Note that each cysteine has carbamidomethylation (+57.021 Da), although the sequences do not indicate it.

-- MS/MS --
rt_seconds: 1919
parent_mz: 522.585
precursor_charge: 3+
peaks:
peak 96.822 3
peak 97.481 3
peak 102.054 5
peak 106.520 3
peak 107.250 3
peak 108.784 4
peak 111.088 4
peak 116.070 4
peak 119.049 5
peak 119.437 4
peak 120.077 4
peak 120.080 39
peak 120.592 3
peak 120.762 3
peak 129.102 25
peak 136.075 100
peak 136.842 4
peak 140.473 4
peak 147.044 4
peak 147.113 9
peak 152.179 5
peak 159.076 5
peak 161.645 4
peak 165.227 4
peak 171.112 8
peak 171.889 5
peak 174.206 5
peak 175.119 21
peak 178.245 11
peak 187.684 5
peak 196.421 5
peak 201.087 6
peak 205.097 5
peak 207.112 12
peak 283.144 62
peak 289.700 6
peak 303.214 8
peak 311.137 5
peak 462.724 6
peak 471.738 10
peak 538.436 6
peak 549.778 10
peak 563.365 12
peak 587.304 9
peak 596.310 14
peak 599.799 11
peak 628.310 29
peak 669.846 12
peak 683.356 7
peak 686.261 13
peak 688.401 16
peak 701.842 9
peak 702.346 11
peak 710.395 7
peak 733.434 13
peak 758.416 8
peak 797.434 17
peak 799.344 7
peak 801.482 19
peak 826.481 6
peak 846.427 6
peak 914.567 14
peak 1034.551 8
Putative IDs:
#1 YFGTGNESM[Oxidation]LFKR: high, 99%
Molecular formula: C70H104N18O21S
Backbone bonds with an ion: 8 of 12
Stretches of unproven order: T4-E7, L10-F11
Annotated peaks:
* 136.08 = immonium Y
* 283.14 = a2
* 120.08 = immonium F
* 628.31 = y11++
* 175.12 = y1
* 797.43 = y6
* 596.31 = y11-CH4SO++
* 733.43 = y6-CH4SO
* 563.37 = y4
* 669.85 = y12-CH4SO++
* 599.80 = y10++
* 702.35 = y12++ 13C
* 701.84 = y12++
* 303.21 = y2
* 710.40 = y5
* 311.14 = b2
* 102.05 = immonium E
* 205.10 = int FG
* 159.08 = int GT

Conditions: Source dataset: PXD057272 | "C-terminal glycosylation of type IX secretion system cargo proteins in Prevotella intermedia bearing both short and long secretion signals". The sample under study is from Prevotella intermedia ATCC 25611 = DSM 20706. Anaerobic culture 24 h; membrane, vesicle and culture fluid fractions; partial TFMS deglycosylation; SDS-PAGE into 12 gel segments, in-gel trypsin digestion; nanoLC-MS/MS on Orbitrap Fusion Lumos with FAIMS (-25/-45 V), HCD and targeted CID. Sample details: strain: ATCC 25611; medium: brain-heart infusion and tryptic soy broth with hemin, vitamin K and cysteine; time: 24 h growth. Proteolytic enzyme: trypsin. MS instrument: Orbitrap Fusion Lumos.